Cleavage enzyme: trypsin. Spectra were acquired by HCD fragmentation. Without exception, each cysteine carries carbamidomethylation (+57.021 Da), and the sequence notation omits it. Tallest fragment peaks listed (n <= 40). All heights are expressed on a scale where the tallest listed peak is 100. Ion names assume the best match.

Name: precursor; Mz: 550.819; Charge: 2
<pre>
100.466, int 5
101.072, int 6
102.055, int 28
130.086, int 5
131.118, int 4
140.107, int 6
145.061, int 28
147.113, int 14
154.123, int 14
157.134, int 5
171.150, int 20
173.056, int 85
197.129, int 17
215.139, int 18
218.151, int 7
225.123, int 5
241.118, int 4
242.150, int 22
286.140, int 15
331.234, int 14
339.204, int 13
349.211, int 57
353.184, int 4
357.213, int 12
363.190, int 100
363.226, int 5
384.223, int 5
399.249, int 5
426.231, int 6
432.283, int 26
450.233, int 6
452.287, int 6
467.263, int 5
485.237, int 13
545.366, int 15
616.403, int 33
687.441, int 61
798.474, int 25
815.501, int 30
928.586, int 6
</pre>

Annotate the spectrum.
mz,ion
147.113,y1 +K
218.151,y2 +A
331.234,y3 +L
432.283,y4 +T
545.366,y5 +L
616.403,y6 +A
687.441,y7 +A
815.501,y8 +Q
928.586,y9 +I
173.056,b1 +(+43.01)-E
286.140,b2 +I
485.237,b4 +QA
130.086,y1-NH3
798.474,y8-NH3
399.249,y8-H2O++
145.061,a1
197.129,int. LT-H2O
215.139,int. LT
242.150,int. IQ
357.213,int. AALT
384.223,int. IQAA
101.072,imm. Q
102.055,imm. E

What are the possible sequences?
- (+43.01)-EIQAALTLAK: strong, 90%

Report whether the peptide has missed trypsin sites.
None.

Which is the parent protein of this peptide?
3-hydroxyacyl-CoA dehydrogenase type-2 (Hsd17b10, O08756), residues 70 to 79.

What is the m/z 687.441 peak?
m/z 687.441 is y7: the last 7 residues (AALTLAK), charge 1+.